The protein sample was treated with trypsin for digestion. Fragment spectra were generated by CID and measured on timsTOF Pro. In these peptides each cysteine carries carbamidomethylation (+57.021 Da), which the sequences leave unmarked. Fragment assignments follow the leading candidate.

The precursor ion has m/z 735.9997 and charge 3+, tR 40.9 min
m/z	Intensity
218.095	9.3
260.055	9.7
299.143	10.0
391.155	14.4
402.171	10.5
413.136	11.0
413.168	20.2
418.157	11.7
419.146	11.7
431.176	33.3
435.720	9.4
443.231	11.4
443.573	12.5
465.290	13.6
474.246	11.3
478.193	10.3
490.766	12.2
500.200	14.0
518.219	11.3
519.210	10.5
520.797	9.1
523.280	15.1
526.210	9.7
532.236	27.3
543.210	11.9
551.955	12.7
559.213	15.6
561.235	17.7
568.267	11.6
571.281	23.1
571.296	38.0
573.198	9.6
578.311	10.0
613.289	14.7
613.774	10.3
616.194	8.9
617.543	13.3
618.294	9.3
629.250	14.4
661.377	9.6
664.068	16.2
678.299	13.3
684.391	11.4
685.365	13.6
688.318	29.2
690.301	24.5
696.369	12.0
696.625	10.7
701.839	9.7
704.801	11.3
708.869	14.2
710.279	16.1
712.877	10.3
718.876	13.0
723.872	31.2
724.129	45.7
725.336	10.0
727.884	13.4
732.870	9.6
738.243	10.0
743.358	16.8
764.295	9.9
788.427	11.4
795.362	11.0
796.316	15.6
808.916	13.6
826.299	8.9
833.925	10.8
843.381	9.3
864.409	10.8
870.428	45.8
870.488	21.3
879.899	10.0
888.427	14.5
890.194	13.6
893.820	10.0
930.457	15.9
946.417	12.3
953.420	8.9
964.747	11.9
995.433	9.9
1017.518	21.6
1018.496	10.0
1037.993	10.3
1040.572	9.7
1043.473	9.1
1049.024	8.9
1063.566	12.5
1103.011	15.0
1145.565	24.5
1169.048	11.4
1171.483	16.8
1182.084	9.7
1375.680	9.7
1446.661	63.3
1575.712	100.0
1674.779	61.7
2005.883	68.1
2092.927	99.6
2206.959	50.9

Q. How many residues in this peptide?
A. 20 residues long.

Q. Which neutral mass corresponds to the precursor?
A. It is 2204.977 Da, since (m/z − 1.00728) × 3 gives that value.

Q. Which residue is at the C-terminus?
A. Arginine, i.e. R.

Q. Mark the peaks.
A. [(443.231, "y3 +HMR"), (571.281, "y5 +GA"), (870.428, "y8 +GEL"), (435.720, "y8^2"), (1017.518, "y9 +F"), (1145.565, "y10 +Q"), (688.318, "y12^2 +DD"), (1446.661, "y13 +A"), (1575.712, "y14 +E"), (1674.779, "y15 +V"), (888.427, "y16^2 +T"), (2005.883, "y18 +DD"), (2092.927, "y19 +S"), (431.176, "b4"), (532.236, "b5 +T"), (946.417, "b9"), (879.899, "y16-NH3^2"), (413.168, "b4-H2O"), (613.289, "b6-H2O"), (1171.483, "b11-H2O"), (419.146, "internal SDDT")]

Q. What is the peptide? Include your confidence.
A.
1. LSDDTVEADDQFGELGAHMR [firm]

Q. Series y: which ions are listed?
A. y3, y5, y8, y9, y10, y12, y13, y14, y15, y16, y18 and y19.

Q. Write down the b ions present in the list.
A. b4, b5 and b9.